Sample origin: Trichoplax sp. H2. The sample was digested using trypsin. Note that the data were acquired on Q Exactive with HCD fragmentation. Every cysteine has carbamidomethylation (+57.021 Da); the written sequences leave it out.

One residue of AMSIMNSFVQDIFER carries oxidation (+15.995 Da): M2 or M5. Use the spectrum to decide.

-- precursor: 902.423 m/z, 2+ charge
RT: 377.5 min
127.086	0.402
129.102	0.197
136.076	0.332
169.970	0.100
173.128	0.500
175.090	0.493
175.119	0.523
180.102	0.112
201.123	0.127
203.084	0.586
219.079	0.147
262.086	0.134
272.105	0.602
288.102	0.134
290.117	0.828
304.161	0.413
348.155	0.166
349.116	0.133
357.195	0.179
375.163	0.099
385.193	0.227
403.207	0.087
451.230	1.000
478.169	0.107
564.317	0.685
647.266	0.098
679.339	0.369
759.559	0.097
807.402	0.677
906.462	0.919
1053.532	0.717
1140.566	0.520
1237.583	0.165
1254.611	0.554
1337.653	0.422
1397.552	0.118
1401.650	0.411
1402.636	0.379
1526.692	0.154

Supporting ion data: b2 at 203.084, b3 at 290.117 and y11 at 1401.650. Fit: M5, not M2. AMSIM(+15.99)NSFVQDIFER, modified at M5.

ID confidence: confident
Peak labels: 173.128: int. SI-CO, 175.090: a2, 175.119: y1, 201.123: int. SI, 203.084: b2, 219.079: int. MS, 262.086: int. M(+15.99)N, 272.105: b3-H2O, 290.117: b3, 304.161: y2, 349.116: int. M(+15.99)NS, 385.193: b4-H2O, 403.207: b4, 451.230: y3, 564.317: y4, 679.339: y5, 807.402: y6, 906.462: y7, 1053.532: y8, 1140.566: y9, 1237.583: y10-NH3, 1254.611: y10, 1337.653: y11-CH4SO, 1401.650: y11